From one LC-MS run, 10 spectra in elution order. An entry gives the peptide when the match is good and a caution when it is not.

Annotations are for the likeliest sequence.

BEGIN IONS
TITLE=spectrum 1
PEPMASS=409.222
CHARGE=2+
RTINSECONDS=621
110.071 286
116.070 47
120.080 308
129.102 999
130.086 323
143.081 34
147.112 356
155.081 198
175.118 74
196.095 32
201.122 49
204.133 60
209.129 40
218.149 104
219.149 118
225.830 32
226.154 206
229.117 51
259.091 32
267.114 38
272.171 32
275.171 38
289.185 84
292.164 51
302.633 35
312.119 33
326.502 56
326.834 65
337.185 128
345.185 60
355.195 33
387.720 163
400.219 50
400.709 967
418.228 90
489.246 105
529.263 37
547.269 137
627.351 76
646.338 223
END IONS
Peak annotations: 129.102 -> y1-H2O, 400.709 -> precursor-NH3(2+), 147.112 -> y1, 130.086 -> y1-NH3, 646.338 -> y6, 547.269 -> y5, 218.149 -> y2, 418.228 -> y4, 289.185 -> y3, 229.117 -> int VE, 400.219 -> b3, 201.122 -> y2-NH3, 529.263 -> b4, 143.081 -> int AA, 259.091 -> int EE
Hits:
#1 [+43.0058]-KVEEAAK - very likely
PTMs: carbamylation on the N-terminus
Explained intensity: 60%
Organism: Homo sapiens
Observed mass: 816.429 Da

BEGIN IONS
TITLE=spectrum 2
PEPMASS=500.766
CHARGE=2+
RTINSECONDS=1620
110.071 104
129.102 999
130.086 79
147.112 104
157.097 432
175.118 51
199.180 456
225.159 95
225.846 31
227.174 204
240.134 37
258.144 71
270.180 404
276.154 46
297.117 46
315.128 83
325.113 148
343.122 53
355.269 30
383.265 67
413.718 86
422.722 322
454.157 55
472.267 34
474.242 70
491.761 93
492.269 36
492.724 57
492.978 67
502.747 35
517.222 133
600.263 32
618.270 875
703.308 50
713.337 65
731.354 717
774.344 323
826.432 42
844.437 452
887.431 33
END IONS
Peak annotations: 129.102 -> a2, 618.270 -> y6, 731.354 -> y7, 199.180 -> int LL-CO, 844.437 -> y8, 157.097 -> b2, 270.180 -> b3, 422.722 -> y8(2+), 227.174 -> int LL, 517.222 -> y5, 147.112 -> y1, 491.761 -> precursor-H2O(2+), 413.718 -> y8-H2O(2+), 130.086 -> y1-NH3, 258.144 -> y2-H2O, 383.265 -> b4, 713.337 -> y7-H2O, 343.122 -> int TD[-18.0106]GS, 276.154 -> y2, 826.432 -> y8-H2O, 600.263 -> y6-H2O, 355.269 -> a4
Hits:
#1 GVLLTD[-18.0106]GSEK - toss-up
#2 GVLLTDGS[-18.0106]EK - long shot
#3 GVLLTDGSE[-18.0106]K - long shot
Localization is not certain.
Organism: Homo sapiens
Observed mass: 999.517 Da

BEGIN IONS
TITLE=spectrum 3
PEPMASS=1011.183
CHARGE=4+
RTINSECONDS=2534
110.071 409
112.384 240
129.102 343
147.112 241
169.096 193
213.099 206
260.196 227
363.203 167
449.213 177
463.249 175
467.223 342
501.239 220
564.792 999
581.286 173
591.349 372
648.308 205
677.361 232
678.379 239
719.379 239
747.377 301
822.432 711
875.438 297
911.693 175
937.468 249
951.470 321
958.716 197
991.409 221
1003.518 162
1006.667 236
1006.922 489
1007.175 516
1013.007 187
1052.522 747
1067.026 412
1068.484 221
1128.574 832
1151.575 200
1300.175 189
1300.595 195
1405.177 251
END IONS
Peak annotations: -
Hits: unidentified
Observed mass: 4040.703 Da

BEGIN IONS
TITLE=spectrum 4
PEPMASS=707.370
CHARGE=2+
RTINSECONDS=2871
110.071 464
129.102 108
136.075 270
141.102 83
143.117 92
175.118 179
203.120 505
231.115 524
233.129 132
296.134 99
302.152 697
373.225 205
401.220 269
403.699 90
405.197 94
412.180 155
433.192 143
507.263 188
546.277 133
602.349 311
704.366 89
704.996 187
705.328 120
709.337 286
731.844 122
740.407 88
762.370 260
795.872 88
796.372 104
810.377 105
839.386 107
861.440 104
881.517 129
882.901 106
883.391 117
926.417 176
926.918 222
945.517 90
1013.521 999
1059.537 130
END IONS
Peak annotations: 1013.521 -> y11, 302.152 -> b3, 231.115 -> b2, 203.120 -> a2, 602.349 -> y6, 401.220 -> b4, 373.225 -> a4, 507.263 -> y11(2+), 412.180 -> int PAGAD, 129.102 -> y1-H2O
Hits:
#1 MVAVPAGADPSTVAK - likely
Observed mass: 1412.725 Da

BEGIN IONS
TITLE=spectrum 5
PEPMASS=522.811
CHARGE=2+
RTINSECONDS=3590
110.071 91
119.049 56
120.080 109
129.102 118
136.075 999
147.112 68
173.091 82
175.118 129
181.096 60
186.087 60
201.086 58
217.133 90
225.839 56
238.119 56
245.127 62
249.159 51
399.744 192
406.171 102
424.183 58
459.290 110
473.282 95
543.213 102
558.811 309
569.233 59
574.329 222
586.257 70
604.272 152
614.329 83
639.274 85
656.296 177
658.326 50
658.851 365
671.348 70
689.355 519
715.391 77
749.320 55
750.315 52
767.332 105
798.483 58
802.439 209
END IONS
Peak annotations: 399.744 -> y8(2+), 175.118 -> y1, 120.080 -> immonium F, 798.483 -> y8
Hits:
#1 FVPAIASAIR - toss-up
Observed mass: 1043.607 Da

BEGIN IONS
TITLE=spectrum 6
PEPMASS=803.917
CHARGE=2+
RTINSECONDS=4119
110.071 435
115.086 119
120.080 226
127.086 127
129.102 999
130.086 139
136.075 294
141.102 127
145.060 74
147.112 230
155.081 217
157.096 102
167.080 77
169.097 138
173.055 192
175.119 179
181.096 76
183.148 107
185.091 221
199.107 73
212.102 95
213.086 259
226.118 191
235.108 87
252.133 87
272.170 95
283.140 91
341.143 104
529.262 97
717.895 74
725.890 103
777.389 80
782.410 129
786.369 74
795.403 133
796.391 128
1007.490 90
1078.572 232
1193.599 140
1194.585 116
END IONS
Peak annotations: 129.102 -> y1-H2O, 136.075 -> immonium Y, 1078.572 -> y9, 147.112 -> y1, 173.055 -> b1, 1193.599 -> y10, 130.086 -> y1-NH3, 795.403 -> precursor-NH3(2+), 341.143 -> int PDQ, 529.262 -> b4, 145.060 -> a1, 717.895 -> y12(2+)
Hits:
#1 [+43.0058]-ELKDPDQLYTTLK - toss-up
Observed mass: 1605.819 Da

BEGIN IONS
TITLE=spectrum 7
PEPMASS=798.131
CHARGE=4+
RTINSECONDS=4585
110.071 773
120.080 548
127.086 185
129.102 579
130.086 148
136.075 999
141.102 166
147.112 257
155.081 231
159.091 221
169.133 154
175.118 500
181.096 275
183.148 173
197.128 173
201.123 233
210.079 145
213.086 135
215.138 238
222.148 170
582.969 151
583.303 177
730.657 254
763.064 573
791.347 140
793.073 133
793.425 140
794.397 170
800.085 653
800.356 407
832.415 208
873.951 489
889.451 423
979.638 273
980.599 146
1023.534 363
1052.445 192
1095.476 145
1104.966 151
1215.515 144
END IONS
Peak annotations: 136.075 -> immonium Y, 110.071 -> immonium H, 175.118 -> y1, 873.951 -> y15(2+), 1023.534 -> y8, 1052.445 -> b9, 583.303 -> y15(3+) iso1, 582.969 -> y15(3+), 1215.515 -> b10
Hits:
#1 SMYHVGDYVYVEPAEANLQPHIVC[+57.0215]IER - toss-up
Observed mass: 3188.495 Da

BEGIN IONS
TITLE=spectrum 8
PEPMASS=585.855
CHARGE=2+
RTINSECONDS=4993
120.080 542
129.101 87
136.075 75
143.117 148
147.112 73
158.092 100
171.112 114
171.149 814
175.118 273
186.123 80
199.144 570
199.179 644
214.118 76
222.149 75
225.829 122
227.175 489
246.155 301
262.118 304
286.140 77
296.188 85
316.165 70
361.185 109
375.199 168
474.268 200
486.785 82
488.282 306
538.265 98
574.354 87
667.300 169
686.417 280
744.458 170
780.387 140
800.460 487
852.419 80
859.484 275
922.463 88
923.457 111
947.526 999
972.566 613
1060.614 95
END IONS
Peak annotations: 171.149 -> a2, 972.566 -> y9, 199.144 -> b2, 859.484 -> y8, 744.458 -> y7, 129.101 -> y1-H2O, 574.354 -> y5, 486.785 -> y9(2+), 286.140 -> int LDG, 147.112 -> y1
Hits:
#1 VVLDGLSNILK - near certain
PTMs: none
Explained intensity: 29%
Organism: Homo sapiens
Observed mass: 1169.695 Da

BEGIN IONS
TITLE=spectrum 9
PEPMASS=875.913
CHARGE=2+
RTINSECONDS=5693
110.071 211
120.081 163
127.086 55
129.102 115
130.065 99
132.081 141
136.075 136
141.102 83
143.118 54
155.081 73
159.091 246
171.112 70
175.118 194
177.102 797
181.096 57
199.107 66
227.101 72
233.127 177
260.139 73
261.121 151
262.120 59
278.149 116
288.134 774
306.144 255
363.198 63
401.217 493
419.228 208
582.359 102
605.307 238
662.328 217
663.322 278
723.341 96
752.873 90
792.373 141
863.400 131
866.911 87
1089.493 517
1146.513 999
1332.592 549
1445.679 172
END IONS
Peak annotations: 1146.513 -> y11, 177.102 -> a1, 288.134 -> b2-H2O, 1332.592 -> y12, 1089.493 -> y10, 401.217 -> b3-H2O, 663.322 -> y6, 306.144 -> b2, 159.091 -> immonium W, 605.307 -> b4, 662.328 -> b5, 419.228 -> b3, 175.118 -> y1, 1445.679 -> y13, 120.081 -> immonium F, 863.400 -> y8, 278.149 -> a2, 723.341 -> y13(2+), 866.911 -> precursor-H2O(2+), 155.081 -> int GP, 227.101 -> int PE, 199.107 -> int PE-CO, 363.198 -> y3, 127.086 -> int GP-CO
Hits:
#1 [+57.0215]-FTLWGPEAEGGWTSR - likely
Observed mass: 1749.811 Da

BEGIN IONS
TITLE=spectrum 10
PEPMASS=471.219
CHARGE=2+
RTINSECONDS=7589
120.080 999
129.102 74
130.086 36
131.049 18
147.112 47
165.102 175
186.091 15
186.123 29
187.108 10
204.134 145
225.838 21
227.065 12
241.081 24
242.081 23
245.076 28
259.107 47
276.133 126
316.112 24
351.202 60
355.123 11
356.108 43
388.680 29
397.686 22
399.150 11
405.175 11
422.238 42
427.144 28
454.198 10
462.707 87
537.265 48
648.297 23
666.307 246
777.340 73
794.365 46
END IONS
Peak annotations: 120.080 -> immonium F, 666.307 -> y6, 204.134 -> y2, 276.133 -> b2, 462.707 -> precursor-NH3(2+), 129.102 -> y1-H2O, 777.340 -> y7-NH3, 351.202 -> y3, 537.265 -> y5, 147.112 -> y1, 259.107 -> b2-NH3, 794.365 -> y7, 422.238 -> y4, 130.086 -> y1-NH3, 186.123 -> y2-H2O, 388.680 -> y7-H2O(2+), 245.076 -> int ED, 316.112 -> int EDA, 648.297 -> y6-H2O, 397.686 -> y7(2+), 227.065 -> int ED-H2O, 405.175 -> b3, 187.108 -> y2-NH3
Hits:
#1 FQEDAFGK - near certain
PTMs: none
Explained intensity: 86%
Organism: Homo sapiens
Observed mass: 940.423 Da

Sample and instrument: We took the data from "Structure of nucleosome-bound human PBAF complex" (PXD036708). Sample organism: Homo sapiens. Structural study of the recombinant 13-subunit human PBAF chromatin remodeling complex bound to an in vitro acetylated nucleosome in the ADP-BeF3 state. Cross-linking mass spectrometry of the PBAF-nucleosome complex supported cryo-EM model building; the three runs are repeat injections of one cross-linked sample. Protein cleavage by trypsin. The spectra come from Q Exactive, and fragmentation was by HCD.